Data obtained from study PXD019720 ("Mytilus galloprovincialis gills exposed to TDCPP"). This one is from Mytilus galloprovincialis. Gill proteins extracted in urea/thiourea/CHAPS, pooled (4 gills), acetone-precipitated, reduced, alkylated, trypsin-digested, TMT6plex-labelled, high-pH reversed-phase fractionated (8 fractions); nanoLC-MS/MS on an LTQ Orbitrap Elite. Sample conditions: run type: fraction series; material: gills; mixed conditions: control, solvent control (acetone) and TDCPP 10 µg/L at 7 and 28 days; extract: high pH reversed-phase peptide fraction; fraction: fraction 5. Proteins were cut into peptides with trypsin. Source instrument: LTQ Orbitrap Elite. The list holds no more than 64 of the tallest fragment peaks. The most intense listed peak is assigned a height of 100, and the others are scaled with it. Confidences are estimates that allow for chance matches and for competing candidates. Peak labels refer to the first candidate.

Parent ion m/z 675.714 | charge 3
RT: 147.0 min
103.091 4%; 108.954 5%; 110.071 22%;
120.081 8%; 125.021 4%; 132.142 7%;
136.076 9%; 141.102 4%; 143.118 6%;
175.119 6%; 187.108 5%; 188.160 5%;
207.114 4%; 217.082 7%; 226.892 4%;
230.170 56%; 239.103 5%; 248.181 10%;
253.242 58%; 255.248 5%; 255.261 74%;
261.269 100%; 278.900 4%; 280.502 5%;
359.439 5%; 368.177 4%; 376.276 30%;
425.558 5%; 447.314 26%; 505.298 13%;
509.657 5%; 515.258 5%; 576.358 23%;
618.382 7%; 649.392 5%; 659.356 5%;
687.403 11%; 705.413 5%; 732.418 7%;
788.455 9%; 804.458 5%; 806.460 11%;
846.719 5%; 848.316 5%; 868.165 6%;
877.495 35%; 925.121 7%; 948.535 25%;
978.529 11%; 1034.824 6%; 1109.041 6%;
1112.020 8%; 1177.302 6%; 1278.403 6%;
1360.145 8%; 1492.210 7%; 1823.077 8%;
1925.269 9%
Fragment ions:
376.276  y1 +K[+229.1629]
447.314  y2 +A
576.358  y3 +E
804.458  y5 +EV
978.529  y7 +SS
505.298  b3 +[+229.1629]-FGA
618.382  b4 +I
705.413  b5 +S
806.460  b6 +T
877.495  b7 +A
948.535  b8 +A
687.403  b5-H2O
788.455  b6-H2O
120.081  immonium F
230.170  intact tag
Suggested sequence: [+229.1629]-FGAISTAAVSSEVEAK[+229.1629]
Probability: 0.99
Formula: C84[13C]8H151N19[15N]2O29
Theoretical neutral mass: 2024.1196 Da
Explained intensity: 36%
Bonds covered: 11 of 15
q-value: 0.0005
Precursor neutral mass: 2024.120 Da